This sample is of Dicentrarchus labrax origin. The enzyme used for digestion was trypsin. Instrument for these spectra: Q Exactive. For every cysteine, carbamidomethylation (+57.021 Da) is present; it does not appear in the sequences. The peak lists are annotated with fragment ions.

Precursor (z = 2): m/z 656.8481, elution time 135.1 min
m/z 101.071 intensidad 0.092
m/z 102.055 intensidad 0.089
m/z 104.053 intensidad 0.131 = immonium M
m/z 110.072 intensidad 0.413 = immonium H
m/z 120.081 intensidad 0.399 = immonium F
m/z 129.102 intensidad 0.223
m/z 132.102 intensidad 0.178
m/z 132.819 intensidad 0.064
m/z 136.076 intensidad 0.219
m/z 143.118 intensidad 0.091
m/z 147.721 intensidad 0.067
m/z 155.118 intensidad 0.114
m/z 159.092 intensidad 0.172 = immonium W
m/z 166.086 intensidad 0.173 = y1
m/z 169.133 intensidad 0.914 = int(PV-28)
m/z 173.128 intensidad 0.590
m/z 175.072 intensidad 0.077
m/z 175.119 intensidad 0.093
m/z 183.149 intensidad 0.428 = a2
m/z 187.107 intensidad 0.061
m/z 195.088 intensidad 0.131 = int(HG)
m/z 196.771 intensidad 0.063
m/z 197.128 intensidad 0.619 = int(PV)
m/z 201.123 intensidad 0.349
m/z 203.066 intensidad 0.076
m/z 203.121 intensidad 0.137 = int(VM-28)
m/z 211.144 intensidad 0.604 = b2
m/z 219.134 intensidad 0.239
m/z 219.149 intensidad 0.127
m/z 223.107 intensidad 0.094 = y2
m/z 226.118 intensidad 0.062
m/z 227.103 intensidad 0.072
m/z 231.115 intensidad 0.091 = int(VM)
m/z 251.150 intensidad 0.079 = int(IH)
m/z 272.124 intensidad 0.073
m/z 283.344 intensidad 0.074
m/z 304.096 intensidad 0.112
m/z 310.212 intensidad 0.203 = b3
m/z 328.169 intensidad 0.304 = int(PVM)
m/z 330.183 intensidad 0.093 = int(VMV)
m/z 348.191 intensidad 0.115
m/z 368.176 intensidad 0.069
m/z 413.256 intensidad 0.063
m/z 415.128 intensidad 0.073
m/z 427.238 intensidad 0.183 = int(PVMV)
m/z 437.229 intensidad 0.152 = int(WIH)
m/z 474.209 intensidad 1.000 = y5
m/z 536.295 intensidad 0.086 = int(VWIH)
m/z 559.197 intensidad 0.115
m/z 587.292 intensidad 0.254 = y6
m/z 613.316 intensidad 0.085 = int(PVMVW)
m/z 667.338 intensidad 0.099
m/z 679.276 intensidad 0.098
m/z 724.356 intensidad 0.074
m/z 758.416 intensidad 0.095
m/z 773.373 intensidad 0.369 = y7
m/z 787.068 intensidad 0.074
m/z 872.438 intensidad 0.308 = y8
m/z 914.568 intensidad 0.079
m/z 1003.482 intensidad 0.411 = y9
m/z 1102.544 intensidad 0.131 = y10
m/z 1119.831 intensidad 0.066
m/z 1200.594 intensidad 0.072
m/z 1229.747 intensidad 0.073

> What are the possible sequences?
LPVMVWIHGGGF 0.99

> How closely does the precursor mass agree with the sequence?
Against the calculated m/z of 656.8472, the error is +1.4 ppm.

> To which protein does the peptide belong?
Carboxylesterase 2b (ces2b, A0A8P4GEB0), residues 136 to 147.